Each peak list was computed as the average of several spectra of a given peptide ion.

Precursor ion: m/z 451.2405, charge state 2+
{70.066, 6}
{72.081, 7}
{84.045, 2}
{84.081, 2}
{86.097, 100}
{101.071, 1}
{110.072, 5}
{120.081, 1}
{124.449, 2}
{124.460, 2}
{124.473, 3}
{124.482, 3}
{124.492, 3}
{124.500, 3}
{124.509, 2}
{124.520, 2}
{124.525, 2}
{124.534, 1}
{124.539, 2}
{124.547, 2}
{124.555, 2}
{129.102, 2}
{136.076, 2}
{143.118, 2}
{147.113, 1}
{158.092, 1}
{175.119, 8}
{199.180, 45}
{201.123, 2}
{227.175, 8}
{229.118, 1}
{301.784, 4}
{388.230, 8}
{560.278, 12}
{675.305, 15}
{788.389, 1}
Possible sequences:
#1 LLDGDNVR, secure
Mods: none
Formula: C37H64N12O14
Calculated mass: 900.4665 Da
From protein: Adenylyl-sulfate kinase (cysC, P0A6J1)
Location: 61-68
Peak assignments: y1 (175.12), y3 (388.23), y5 (560.28), y6 (675.31), y7 (788.39), b2 (227.18), y1-NH3 (158.09), a2 (199.18), int LD-CO (201.12), int LD (229.12), V immonium (72.08), L/I immonium (86.10)

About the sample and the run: The sample was obtained from Escherichia coli. Spectra were acquired by HCD fragmentation.